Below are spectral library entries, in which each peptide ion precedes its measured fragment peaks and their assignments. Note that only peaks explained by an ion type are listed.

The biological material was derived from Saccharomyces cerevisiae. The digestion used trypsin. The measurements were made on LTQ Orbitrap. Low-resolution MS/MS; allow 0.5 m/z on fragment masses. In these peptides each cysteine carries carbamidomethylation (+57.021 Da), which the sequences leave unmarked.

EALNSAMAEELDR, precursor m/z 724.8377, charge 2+
290.2 ... 12 <y2>
403.2 ... 15 <y3>
404.2 ... 4 <y3 M+1>
410.2 ... 11 <b4-H2O>
497.3 ... 13 <b5-H2O>
532.3 ... 55 <y4>
533.4 ... 5 <y4 M+1>
559.5 ... 8 <y10-H2O 2+>
568.2 ... 28 <y10 2+ or b6-H2O>
586.4 ... 10 <b6>
616.0 ... 16 <y11-H2O 2+>
624.8 ... 23 <y11 2+>
661.3 ... 63 <y5>
699.3 ... 33 <b7-H2O>
732.4 ... 19 <y6>
770.3 ... 24 <b8-H2O>
771.4 ... 14 <b8-H2O M+1>
788.4 ... 4 <b8>
863.5 ... 100 <y7>
934.4 ... 57 <y8>
1003.6 ... 4 <y9-H2O>
1021.5 ... 47 <y9>
1046.5 ... 6 <b10>
1117.7 ... 4 <y10-H2O>
1135.6 ... 36 <y10>
1159.5 ... 7 <b11>
1248.8 ... 4 <y11>
1274.4 ... 7 <b12>
Match probability: 0.99